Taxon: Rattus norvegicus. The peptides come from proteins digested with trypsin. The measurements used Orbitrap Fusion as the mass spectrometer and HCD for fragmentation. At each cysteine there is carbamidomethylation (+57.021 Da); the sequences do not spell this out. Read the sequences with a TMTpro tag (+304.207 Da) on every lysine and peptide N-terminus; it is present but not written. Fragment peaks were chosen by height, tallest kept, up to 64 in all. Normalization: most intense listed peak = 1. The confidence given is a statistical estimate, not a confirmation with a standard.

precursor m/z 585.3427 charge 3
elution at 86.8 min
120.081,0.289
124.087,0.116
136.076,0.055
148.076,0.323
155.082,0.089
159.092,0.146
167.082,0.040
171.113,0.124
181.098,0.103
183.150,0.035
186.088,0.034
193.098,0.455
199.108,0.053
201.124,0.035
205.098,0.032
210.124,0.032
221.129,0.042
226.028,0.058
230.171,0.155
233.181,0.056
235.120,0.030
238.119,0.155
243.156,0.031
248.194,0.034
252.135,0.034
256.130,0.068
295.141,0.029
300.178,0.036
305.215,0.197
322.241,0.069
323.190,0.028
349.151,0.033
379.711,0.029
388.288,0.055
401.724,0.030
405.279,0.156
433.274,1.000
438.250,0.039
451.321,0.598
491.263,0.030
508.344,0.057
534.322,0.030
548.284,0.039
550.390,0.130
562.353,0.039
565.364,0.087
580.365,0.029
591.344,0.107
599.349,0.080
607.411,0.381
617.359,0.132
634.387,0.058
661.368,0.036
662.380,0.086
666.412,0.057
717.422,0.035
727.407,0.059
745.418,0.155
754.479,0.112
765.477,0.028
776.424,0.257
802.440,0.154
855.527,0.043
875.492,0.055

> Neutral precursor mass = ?
That works out to 1753.006 Da: (m/z − 1.00728) × 3.

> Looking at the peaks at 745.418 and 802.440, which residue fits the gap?
With a residue mass of 57.021, glycine (G) matches the gap of 57.022.

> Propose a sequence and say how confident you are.
QPSQGPTFGVK
Probability: 0.99

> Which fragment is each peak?
F immonium (120.081) | internal GP (155.082) | internal PT-CO (171.113) | internal PT-H2O (181.098) | internal QG (186.088) | internal PT (199.108) | internal FG (205.098) | internal GPT-H2O (238.119) | internal GPT (256.130) | tag ion (305.215) | a1 (405.279) | b1 (433.274) | y1 (451.321) | y2 (550.390) | b3-H2O (599.349) | y3 (607.411) | b3 (617.359) | a4 (717.422) | b4-H2O (727.407) | b4 (745.418) | y4 (754.479) | b5 (802.440) | y5 (855.527)

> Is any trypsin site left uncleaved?
No site was missed.

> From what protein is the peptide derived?
Monofunctional C1-tetrahydrofolate synthase, mitochondrial (Mthfd1l, B2GUZ3), residues 453 to 463.

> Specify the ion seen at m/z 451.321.
m/z 451.321 represents y1, namely the last residue (K), charge 1+.